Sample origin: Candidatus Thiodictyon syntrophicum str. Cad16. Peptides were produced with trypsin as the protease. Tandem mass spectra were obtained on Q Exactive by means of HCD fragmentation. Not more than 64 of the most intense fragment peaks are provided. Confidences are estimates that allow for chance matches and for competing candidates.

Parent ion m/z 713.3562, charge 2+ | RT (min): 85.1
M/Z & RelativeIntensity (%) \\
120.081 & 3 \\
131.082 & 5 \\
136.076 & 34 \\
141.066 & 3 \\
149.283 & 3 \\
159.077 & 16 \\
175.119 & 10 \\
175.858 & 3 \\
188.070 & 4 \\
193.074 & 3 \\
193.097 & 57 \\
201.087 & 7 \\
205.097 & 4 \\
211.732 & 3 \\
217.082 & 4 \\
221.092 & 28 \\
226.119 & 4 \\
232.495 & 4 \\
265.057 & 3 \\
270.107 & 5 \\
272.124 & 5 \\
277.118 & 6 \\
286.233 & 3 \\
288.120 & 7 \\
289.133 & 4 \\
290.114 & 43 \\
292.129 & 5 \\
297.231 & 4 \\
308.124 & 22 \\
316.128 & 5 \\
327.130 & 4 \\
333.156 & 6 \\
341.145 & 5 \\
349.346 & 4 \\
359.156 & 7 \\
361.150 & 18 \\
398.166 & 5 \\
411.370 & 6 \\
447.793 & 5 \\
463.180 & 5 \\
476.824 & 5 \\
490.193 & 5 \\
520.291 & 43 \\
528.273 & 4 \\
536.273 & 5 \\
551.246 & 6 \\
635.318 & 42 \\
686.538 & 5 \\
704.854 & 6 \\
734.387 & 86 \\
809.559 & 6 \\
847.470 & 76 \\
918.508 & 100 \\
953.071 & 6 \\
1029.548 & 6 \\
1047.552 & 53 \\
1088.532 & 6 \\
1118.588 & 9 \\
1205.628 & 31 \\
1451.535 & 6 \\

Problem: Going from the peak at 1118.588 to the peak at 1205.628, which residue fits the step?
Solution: Observed 87.040, residue mass 87.032, matched to serine (S).

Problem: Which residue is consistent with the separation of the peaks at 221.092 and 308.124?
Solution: Observed 87.032, residue mass 87.032, matched to serine (S).

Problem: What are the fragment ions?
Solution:
ion	m/z
int SA-CO	131.082
immonium Y	136.076
int SA-H2O	141.066
int SA	159.077
y1	175.119
a2	193.097
int AE	201.087
int DT	217.082
b2	221.092
int SAE-H2O	270.107
int AEA	272.124
int SAE	288.120
y2-NH3	289.133
b3-H2O	290.114
b3	308.124
int SAEA	359.156
b4-H2O	361.150
b5-H2O	490.193
y4	520.291
y5	635.318
y6	734.387
y7	847.470
y8	918.508
y9-H2O	1029.548
y9	1047.552
y10	1118.588
y11	1205.628

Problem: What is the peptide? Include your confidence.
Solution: GYSAEAIVDTIMR
Chance of being right: 99%

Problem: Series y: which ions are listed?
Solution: y1, y4, y5, y6, y7, y8, y9, y10 and y11.

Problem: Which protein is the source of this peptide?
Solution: Phosphoribulokinase (THSYN_17395, A0A2K8UAD2), residues 179 to 191.

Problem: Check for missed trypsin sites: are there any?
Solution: Zero missed sites.